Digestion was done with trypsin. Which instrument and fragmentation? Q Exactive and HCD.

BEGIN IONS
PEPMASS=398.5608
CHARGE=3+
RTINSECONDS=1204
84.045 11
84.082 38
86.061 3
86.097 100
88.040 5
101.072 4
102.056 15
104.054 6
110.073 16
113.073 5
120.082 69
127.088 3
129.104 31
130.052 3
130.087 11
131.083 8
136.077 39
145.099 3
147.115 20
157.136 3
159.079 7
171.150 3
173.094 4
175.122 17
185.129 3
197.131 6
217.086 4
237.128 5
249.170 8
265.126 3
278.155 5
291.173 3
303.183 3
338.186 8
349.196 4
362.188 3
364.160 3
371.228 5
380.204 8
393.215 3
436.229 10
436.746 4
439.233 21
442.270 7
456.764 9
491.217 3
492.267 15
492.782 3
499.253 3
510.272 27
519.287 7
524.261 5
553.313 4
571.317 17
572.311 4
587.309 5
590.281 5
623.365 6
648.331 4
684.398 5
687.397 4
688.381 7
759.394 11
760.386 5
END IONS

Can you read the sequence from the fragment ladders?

Precursor (3+) at m/z 398.5608: neutral mass 1192.661 Da.

We read the y series from the C-terminus, starting from water plus a proton (19.018):
y1 175.122: +156.104 = R
y2 338.186: +163.064 = Y
y3 439.233: +101.047 = T
y4 510.272: +71.039 = A
y5 623.365: +113.093 = L/I
From the final y ion to the full peptide (MH+): 570.30 = residues left unassigned

The b series is read from the N-terminus and starts from a proton (1.007):
b(n) 371.228: +370.221 = residues left unassigned
b(n) 442.270: +71.042 = A
b(n) 571.317: +129.047 = E
b(n) 684.398: +113.081 = L/I

Together the steps give (370.221 Da)AELATYR, with each open stretch written as its mass. Each L may be isoleucine.

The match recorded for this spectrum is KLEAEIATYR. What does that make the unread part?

KLE weighs 370.222, for the gap of 370.221.
Calculated mass 1192.645 Da; observed 1192.661 Da.

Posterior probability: 99%
Fragment annotation:
| m/z | ion |
|---|---|
| 84.05 | immonium E-H2O |
| 84.08 | immonium K-NH3 |
| 86.10 | immonium L/I |
| 102.06 | immonium E |
| 136.08 | immonium Y |
| 175.12 | y1 |
| 338.19 | y2 |
| 371.23 | b3 |
| 439.23 | y3 |
| 442.27 | b4 |
| 492.27 | y4-H2O |
| 510.27 | y4 |
| 571.32 | b5 |
| 623.37 | y5 |
| 684.40 | b6 |